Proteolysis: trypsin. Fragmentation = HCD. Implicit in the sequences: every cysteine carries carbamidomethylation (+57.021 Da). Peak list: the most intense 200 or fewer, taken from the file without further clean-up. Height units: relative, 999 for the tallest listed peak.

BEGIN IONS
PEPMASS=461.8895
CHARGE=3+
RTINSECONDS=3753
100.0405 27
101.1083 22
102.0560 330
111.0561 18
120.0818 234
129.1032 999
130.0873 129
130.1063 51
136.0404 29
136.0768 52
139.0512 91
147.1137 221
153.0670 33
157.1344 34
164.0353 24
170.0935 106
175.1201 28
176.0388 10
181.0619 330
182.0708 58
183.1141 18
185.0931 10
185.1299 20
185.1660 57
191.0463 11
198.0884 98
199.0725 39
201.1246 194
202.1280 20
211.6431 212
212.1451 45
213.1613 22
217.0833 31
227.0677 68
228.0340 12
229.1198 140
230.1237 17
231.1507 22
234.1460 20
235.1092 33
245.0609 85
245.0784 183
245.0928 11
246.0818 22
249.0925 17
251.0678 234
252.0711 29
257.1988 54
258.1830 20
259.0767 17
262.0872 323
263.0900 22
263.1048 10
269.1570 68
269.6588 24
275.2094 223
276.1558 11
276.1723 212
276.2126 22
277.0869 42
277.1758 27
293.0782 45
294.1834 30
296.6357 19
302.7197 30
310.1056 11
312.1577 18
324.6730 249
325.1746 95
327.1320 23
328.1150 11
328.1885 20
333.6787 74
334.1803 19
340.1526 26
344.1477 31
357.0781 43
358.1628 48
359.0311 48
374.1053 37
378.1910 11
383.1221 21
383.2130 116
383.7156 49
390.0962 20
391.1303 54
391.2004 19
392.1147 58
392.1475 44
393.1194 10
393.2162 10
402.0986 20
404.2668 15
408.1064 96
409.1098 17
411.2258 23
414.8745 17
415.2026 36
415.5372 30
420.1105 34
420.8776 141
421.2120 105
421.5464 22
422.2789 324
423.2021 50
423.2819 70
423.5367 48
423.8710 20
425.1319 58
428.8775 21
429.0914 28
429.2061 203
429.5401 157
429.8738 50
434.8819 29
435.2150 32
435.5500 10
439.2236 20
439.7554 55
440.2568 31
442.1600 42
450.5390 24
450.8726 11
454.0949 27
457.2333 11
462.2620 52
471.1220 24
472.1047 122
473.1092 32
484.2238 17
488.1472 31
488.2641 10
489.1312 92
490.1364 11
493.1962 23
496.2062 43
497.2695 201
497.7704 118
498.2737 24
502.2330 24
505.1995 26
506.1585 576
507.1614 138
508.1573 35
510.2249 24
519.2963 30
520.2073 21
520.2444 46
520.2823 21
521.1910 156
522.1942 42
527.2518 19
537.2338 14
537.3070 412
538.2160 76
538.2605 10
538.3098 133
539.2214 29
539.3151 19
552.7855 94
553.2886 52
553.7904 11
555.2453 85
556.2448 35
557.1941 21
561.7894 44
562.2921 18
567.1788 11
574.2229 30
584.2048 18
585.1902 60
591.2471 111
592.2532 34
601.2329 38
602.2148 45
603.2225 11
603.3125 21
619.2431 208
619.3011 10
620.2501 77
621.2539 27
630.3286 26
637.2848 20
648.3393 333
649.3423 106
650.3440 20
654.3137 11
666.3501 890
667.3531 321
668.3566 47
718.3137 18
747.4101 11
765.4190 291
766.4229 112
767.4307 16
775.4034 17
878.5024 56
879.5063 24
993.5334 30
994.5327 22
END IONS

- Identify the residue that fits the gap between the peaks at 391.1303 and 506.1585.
  Gap 115.0282: aspartate (D), residue mass 115.0269.

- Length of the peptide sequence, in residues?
  11 residues in total.

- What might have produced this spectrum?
  NM[Oxidation]EDLVEDFKK (confident)

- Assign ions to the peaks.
  101.1083  immonium K
102.0560  immonium E
120.0818  immonium F
129.1032  y1-H2O
130.0873  y1-NH3
130.1063  y1-H2O 13C
147.1137  y1
185.1660  int. LV-CO
198.0884  b2-CH4SO
201.1246  int. DL-CO
202.1280  int. DL-CO 13C
211.6431  y3++
212.1451  y3++ 13C
213.1613  int. LV
217.0833  int. ED-CO
227.0677  int. ED-H2O
229.1198  int. DL
230.1237  int. DL 13C
235.1092  int. DF-CO
245.0609  b2-NH3
245.0784  int. ED
246.0818  int. ED 13C
249.0925  int. M[Oxidation]E-CO
257.1988  y2-H2O
258.1830  y2-NH3
259.0767  int. M[Oxidation]E-H2O
262.0872  b2
263.0900  b2 13C
263.1048  int. DF
269.1570  y4++
269.6588  y4++ 13C
275.2094  y2
276.1723  int. FK
276.2126  y2 13C
277.0869  int. M[Oxidation]E
277.1758  int. FK 13C
324.6730  y5-H2O++
325.1746  y5-H2O++ 13C
327.1320  b3-CH4SO
328.1885  int. DLV
333.6787  y5++
334.1803  y5++ 13C
340.1526  int. EDL-H2O
344.1477  int. VED
358.1628  int. EDL
374.1053  b3-NH3
383.2130  y6++
383.7156  y6++ 13C
391.1303  b3
391.2004  int. DFK
392.1147  int. M[Oxidation]ED
392.1475  int. EDF
393.1194  int. M[Oxidation]ED 13C
404.2668  y3-H2O
422.2789  y3
423.2819  y3 13C
439.7554  y7++
440.2568  y7++ 13C
442.1600  b4-CH4SO
457.2333  int. EDLV
488.1472  b4-H2O
488.2641  y8-H2O++
489.1312  b4-NH3
490.1364  b4-NH3 13C
497.2695  y8++
497.7704  y8++ 13C
498.2737  y8++ 13C2
505.1995  int. M[Oxidation]EDL
506.1585  b4
507.1614  b4 13C
519.2963  y4-H2O
520.2444  int. EDFK
520.2823  y4-NH3
537.3070  y4
538.3098  y4 13C
539.3151  y4 13C2
552.7855  y9-H2O++
553.2886  y9-H2O++ 13C
553.7904  y9-H2O++ 13C2
555.2453  b5-CH4SO
556.2448  b5-CH4SO 13C
561.7894  y9++
562.2921  y9++ 13C
591.2471  a5
592.2532  a5 13C
601.2329  b5-H2O
602.2148  b5-NH3
603.2225  b5-NH3 13C
619.2431  b5
620.2501  b5 13C
621.2539  b5 13C2
648.3393  y5-H2O
649.3423  y5-H2O 13C
650.3440  y5-H2O 13C2
654.3137  b6-CH4SO
666.3501  y5
667.3531  y5 13C
668.3566  y5 13C2
718.3137  b6
747.4101  y6-H2O
765.4190  y6
766.4229  y6 13C
767.4307  y6 13C2
878.5024  y7
879.5063  y7 13C
993.5334  y8
994.5327  y8 13C

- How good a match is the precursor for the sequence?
  From the calculated m/z, 461.8869, an error of +5.7 ppm follows.